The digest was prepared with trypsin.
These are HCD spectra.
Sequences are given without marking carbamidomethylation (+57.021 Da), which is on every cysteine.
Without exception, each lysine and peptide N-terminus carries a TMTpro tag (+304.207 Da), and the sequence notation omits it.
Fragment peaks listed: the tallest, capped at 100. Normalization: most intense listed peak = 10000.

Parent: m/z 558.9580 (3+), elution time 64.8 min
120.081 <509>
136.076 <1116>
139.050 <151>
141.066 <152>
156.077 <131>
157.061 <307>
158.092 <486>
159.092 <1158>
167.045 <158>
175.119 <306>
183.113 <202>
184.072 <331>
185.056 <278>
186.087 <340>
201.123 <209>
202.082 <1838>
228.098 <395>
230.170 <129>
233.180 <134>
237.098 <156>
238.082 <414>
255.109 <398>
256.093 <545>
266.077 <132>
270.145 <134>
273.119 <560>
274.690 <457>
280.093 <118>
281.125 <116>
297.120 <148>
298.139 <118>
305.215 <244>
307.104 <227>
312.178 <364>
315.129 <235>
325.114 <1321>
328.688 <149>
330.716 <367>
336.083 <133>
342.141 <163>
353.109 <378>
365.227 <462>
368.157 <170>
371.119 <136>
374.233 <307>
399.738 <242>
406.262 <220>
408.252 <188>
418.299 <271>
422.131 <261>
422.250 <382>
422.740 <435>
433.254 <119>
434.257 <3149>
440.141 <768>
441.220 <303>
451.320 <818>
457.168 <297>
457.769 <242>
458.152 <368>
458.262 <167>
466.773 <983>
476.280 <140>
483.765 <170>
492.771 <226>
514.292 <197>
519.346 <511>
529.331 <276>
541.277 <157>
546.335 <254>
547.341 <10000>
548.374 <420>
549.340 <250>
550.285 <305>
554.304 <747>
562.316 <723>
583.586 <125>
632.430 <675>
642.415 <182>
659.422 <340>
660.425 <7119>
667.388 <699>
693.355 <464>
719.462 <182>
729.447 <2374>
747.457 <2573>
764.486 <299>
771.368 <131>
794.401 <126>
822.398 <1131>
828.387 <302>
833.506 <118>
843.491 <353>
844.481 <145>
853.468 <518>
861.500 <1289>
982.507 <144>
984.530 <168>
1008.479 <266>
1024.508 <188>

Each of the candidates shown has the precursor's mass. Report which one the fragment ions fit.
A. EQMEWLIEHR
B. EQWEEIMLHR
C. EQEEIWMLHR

Chosen: A (EQMEWLIEHR).

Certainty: 99%
Fragment annotation:
y(1)+	175.119
y(2)+	312.178
y(3)+	441.220
y(4)+	554.304
y(5)+	667.388
y(6)+	853.468
y(7)+	982.507
b(1)+	434.257
b(2)+	562.316
b(3)+	693.355
b(4)+	822.398
b(5)+	1008.479
y(1)-NH3+	158.092
a(1)+	406.262
a(4)+	794.401
W immonium	159.092
whole tag	305.215